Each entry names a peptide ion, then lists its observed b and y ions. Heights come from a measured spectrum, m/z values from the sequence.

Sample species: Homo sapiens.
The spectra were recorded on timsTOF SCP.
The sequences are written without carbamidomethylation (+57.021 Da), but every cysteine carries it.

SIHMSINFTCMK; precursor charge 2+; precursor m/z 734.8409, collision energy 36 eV
338.182 100 b(3)+
469.223 77 b(4)+
539.232 58 y(4)+
800.343 75 y(6)+
913.427 88 y(7)+
1000.459 46 y(8)+
1131.500 75 y(9)+

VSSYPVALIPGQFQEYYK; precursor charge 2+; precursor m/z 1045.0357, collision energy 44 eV
437.203 48 b(4)+
473.239 25 y(3)+
534.256 41 b(5)+
602.282 31 y(4)+
633.324 66 b(6)+
704.361 89 b(7)+
730.341 48 y(5)+
817.445 39 b(8)+
877.409 17 y(6)+
930.529 45 b(9)+
1027.582 36 b(10)+
1159.542 100 y(9)+
1272.626 43 y(10)+
1385.710 56 y(11)+

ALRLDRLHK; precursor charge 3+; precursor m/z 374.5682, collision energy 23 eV
341.230 56 b(3)+
363.224 100 b(6)++
391.238 78 y(6)++
397.256 31 y(3)+
419.767 62 b(7)++
488.296 71 b(8)++
553.357 58 y(4)+
569.341 40 b(5)+
838.526 52 b(7)+

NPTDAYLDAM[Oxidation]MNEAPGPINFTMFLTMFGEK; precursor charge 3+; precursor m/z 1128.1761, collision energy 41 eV
480.245 20 y(4)+
499.215 74 b(5)+
611.286 34 y(5)+
662.278 38 b(6)+
712.333 77 y(6)+
775.362 31 b(7)+
890.389 27 b(8)+
915.452 100 y(16)++
961.426 7 b(9)+
1239.502 54 b(11)+

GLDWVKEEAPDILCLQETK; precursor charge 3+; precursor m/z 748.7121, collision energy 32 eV
377.203 68 y(3)+
389.692 80 y(6)++
446.234 76 y(7)++
472.219 88 b(4)+
502.776 100 y(8)++
505.262 38 y(4)+
514.756 94 b(9)++
608.816 76 y(10)++
618.346 58 y(5)+
620.796 57 b(11)++
677.338 60 b(12)++
699.382 71 b(6)+
733.880 71 b(13)++
778.376 55 y(6)+
813.895 56 b(14)++
837.424 37 y(14)++
891.460 31 y(7)+
934.467 45 b(16)++
1028.505 37 b(9)+

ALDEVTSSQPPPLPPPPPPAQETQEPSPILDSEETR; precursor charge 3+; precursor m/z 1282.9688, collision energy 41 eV
276.167 81 y(2)+
405.209 43 y(3)+
528.266 81 b(5)+
534.252 100 y(4)+
686.833 45 y(12)++
716.346 33 b(7)+
736.311 44 y(6)+
803.378 49 b(8)+
849.395 31 y(7)+
931.437 60 b(9)+
1125.542 80 b(11)+
1208.087 48 y(22)++
1243.616 39 y(11)+
1256.614 79 y(23)++
1335.679 16 b(13)+
1372.659 43 y(12)+
1458.735 60 y(27)++
1566.280 49 y(29)++

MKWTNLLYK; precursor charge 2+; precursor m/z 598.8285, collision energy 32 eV
260.143 62 b(2)+
310.176 72 y(2)+
423.260 78 y(3)+
446.222 66 b(3)+
536.344 57 y(4)+
650.387 41 y(5)+
661.313 31 b(5)+
751.435 40 y(6)+
774.397 79 b(6)+
887.481 41 b(7)+
937.514 100 y(7)+
1065.609 41 y(8)+

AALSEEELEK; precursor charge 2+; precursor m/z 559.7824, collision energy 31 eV
256.166 41 b(3)+
276.155 24 y(2)+
343.198 40 b(4)+
389.239 56 y(3)+
472.240 37 b(5)+
518.282 83 y(4)+
601.283 30 b(6)+
647.325 52 y(5)+
730.325 30 b(7)+
776.367 59 y(6)+
863.399 100 y(7)+
976.483 78 y(8)+
1047.520 14 y(9)+

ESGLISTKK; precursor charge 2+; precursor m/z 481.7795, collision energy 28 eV
274.103 57 b(3)+
275.208 51 y(2)+
376.255 23 y(3)+
387.187 61 b(4)+
463.287 100 y(4)+
500.271 26 b(5)+
576.372 96 y(5)+
688.351 23 b(7)+
689.456 46 y(6)+
746.477 48 y(7)+
816.446 54 b(8)+
833.509 35 y(8)+

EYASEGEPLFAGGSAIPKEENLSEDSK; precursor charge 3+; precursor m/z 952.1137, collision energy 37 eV
293.113 44 b(2)+
364.150 39 b(3)+
451.182 65 b(4)+
565.246 34 y(5)+
580.225 100 b(5)+
638.307 61 y(11)++
766.289 63 b(7)+
866.423 86 y(17)++
996.500 42 y(19)++
1045.026 42 y(20)++
1138.058 69 y(22)++
1246.095 55 y(24)++

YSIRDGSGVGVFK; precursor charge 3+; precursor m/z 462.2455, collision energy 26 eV
251.103 55 b(2)+
294.181 91 y(2)+
393.250 30 y(3)+
418.698 78 b(8)++
450.271 41 y(4)+
520.288 56 b(4)+
549.340 22 y(5)+
567.817 80 y(11)++
611.333 100 y(12)++
779.368 54 b(7)+
836.390 57 b(8)+

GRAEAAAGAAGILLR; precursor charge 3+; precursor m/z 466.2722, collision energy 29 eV
401.287 81 y(3)+
485.247 47 b(5)+
514.371 30 y(4)+
556.284 79 b(6)+
571.393 100 y(5)+
627.321 52 b(7)+
642.430 57 y(6)+
684.342 62 b(8)+
713.467 61 y(7)+
755.379 54 b(9)+
770.488 47 y(8)+
841.525 81 y(9)+
883.438 88 b(11)+

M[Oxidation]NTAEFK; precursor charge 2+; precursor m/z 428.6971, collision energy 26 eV
262.086 87 b(2)+
294.181 84 y(2)+
363.133 68 b(3)+
423.224 71 y(3)+
434.170 71 b(4)+
494.261 49 y(4)+
563.213 46 b(5)+
595.309 100 y(5)+

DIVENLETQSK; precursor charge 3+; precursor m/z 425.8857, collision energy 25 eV
328.187 15 b(3)+
410.214 65 y(7)++
474.735 100 y(8)++
524.269 78 y(9)++
592.294 57 y(5)+
705.378 52 y(6)+
819.421 47 y(7)+
948.463 47 y(8)+